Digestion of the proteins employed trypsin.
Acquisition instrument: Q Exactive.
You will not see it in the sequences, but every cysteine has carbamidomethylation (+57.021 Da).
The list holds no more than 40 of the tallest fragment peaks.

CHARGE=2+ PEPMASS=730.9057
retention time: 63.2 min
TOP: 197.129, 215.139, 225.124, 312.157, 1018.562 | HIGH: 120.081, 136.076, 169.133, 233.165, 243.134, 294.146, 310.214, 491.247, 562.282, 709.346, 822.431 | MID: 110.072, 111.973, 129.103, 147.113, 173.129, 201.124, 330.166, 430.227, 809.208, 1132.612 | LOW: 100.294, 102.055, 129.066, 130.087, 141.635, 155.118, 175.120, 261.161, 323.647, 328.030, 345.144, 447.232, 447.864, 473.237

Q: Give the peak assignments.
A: y(1) +K at 147.113; y(5) at 491.247; y(6) +A at 562.282; y(7) +F at 709.346; y(8) +L at 822.431; y(10) +PV at 1018.562; b(2) +EL at 243.134; b(3) +S at 330.166; y(1)-H2O at 129.103; y(1)-NH3 at 130.087; y(5)-H2O at 473.237; b(2)-H2O at 225.124; b(3)-H2O at 312.157; a(1) at 102.055; a(2) at 215.139; internal AG at 129.066; internal PV-CO at 169.133; internal LS-CO at 173.129; internal PV at 197.129; internal LS at 201.124; internal LF-CO at 233.165; internal LF at 261.161; internal LPV at 310.214; imm(F) at 120.081

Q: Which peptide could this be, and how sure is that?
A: ELSLPVLFAGTGEK
Assignment confidence: 99%

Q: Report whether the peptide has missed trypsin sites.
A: The peptide contains none.

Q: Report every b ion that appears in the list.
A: b2 and b3.

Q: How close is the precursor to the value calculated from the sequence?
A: The theoretical value, m/z 730.9034, yields a relative error of +3.1 ppm.

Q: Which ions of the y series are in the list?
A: y1, y5, y6, y7, y8 and y10.